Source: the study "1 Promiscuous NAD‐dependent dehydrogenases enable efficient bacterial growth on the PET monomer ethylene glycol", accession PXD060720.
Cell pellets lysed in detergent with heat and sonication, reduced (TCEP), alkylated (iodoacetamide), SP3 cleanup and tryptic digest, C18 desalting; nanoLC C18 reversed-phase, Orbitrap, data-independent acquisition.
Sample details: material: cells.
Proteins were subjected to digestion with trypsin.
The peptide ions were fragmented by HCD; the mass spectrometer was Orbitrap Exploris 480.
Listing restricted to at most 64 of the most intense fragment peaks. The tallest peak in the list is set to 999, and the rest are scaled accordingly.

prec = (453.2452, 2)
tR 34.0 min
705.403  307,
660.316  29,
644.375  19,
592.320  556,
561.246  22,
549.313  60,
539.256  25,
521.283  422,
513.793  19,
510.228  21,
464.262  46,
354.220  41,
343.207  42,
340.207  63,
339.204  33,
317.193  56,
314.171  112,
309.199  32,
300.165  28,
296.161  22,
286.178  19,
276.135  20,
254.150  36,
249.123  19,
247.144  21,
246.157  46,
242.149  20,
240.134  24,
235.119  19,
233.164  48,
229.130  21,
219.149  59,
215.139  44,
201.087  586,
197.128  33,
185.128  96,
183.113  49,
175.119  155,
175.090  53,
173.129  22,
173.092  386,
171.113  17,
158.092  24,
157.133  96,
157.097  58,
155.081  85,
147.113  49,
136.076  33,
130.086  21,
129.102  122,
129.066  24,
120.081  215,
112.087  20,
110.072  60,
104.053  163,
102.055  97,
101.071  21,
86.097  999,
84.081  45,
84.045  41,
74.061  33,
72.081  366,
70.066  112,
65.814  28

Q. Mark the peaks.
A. 84.045: E-H2O immonium | 86.097: L/I immonium | 101.071: internal AG-CO | 102.055: E immonium | 112.087: R-NH3 immonium | 120.081: F immonium | 129.066: internal AG | 157.133: internal IA-CO | 158.092: y1-NH3 | 173.092: a2 | 175.119: y1 | 185.128: internal IA | 201.087: b2 | 229.130: y2-NH3 | 242.149: internal IAG | 246.157: y2 | 276.135: internal AGF | 286.178: a3 | 296.161: b3-H2O | 300.165: y3-NH3 | 314.171: b3 | 317.193: y3 | 464.262: y4 | 521.283: y5 | 592.320: y6 | 705.403: y7

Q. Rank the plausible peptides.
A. AEIAGFAAR
How sure: 99%
Close rivals: none

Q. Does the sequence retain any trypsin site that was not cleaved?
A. No missed sites.

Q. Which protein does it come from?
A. DUF2927 domain-containing protein (Pden_2950, A1B690), residues 171 to 179.

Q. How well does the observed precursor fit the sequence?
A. The computed m/z is 453.2456; the error is therefore -0.9 ppm.

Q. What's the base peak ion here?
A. At m/z 86.097 the ion is L/I immonium, which denotes the immonium ion of leucine or isoleucine.